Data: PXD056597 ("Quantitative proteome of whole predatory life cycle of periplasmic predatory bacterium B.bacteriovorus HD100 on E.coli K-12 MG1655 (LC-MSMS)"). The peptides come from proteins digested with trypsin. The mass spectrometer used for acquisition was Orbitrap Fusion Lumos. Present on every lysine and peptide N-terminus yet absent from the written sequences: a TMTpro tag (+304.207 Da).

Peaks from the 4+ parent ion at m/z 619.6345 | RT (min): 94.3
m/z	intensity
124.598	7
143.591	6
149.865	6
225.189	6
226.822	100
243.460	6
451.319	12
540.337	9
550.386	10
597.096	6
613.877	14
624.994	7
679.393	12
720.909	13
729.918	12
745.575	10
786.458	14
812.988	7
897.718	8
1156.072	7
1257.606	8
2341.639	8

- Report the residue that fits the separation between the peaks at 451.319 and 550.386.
  The spacing of 99.067 matches valine (V), whose residue mass is 99.068.

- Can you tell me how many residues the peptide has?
  14 residues.

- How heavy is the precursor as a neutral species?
  2474.509 Da; that is (m/z − 1.00728) times 4.

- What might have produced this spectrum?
  1. LKDNFMTLLGAIVK: confident

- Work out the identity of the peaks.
  451.319: y1 +K
550.386: y2 +V
540.337: b4 2+
613.877: b5 2+ +F
679.393: b6 2+ +M
729.918: b7 2+ +T
786.458: b8 2+ +L
720.909: b7-H2O 2+

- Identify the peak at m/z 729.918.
  The ion b7 2+ gives the peak at m/z 729.918; it corresponds to the first 7 residues (LKDNFMT), charge 2+.

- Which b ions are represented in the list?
  b4, b5, b6, b7 and b8.